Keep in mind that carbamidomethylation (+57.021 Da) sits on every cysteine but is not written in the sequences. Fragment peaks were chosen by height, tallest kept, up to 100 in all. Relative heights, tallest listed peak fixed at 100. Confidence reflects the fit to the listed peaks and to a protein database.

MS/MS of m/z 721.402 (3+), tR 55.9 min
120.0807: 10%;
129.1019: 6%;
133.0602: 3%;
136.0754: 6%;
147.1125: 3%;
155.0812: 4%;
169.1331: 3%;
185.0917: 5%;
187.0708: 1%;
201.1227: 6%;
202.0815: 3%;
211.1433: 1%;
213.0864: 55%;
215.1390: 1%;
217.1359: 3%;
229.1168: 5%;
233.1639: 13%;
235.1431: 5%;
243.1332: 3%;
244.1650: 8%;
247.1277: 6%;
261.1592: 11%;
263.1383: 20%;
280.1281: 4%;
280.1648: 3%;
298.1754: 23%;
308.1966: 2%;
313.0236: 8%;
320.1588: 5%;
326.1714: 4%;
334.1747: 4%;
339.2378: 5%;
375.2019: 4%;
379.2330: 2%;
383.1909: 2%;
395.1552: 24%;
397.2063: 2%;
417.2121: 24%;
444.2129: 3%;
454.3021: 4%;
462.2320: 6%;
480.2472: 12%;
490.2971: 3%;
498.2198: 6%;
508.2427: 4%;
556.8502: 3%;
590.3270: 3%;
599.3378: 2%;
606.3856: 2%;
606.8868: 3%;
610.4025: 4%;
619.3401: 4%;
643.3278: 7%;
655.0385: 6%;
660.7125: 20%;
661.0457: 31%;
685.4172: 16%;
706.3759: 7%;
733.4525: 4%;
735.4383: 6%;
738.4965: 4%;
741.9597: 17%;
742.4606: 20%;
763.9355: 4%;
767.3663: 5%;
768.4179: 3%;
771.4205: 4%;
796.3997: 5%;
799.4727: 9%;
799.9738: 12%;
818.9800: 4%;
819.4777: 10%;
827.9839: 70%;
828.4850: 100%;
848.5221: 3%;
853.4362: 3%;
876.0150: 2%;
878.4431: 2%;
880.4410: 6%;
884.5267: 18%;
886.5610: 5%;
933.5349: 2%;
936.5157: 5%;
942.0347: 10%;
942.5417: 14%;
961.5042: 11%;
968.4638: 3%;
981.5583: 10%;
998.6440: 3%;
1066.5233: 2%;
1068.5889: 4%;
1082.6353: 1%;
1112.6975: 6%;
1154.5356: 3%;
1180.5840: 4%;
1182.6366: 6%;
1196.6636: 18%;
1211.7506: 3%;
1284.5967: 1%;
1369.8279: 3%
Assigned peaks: 147.11 y1 +K; 244.17 y2 +P; 454.30 y4 +PL; 610.40 y5 +R; 738.50 y6 +K; 998.64 y8 +LF; 1112.70 y9 +N; 556.85 y9^2; 1211.75 y10 +V; 606.39 y10^2; 1369.83 y12 +GT; 685.42 y12^2; 741.96 y13^2 +L; 799.47 y14^2 +D; 827.98 y15^2 +G; 884.53 y16^2 +I; 942.03 y17^2 +D; 660.71 y18^3 +P; 280.13 b3 +(pyro)-QAP; 395.16 b4 +D; 508.24 b5 +I; 129.10 y1-H2O; 339.24 y3-H2O; 733.45 y13-NH3^2; 818.98 y15-H2O^2; 819.48 y15-NH3^2; 876.02 y16-NH3^2; 981.56 y18-H2O^2; 155.08 a2; 480.25 a5; 308.20 internal-PLP; 326.17 internal-PDI; 375.20 internal-NLF; 383.19 internal-PDIG; 397.21 internal-APDI; 498.22 internal-PDIGD; 120.08 immonium F; 606.89 y10^2 iso1; 661.05 y18^3 iso1; 742.46 y13^2 iso1; 799.97 y14^2 iso1; 828.49 y15^2 iso1; 942.54 y17^2 iso1
Assignment: (pyro)-QAPDIGDLGTVNLFKRPLPK (confidence 0.99)
Explained intensity: 58% | Cleavages seen: 15 of 19 | Source protein: Mediator of RNA polymerase II transcription subunit 17 (MED17, Q9NVC6) | Protein positions: 264-283 | Residues whose order the peaks leave open: Q1-A2, G9-T10, L13-F14, P17-L18

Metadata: Taxon: Homo sapiens. Digestion protease: trypsin. The method of fragmentation was HCD.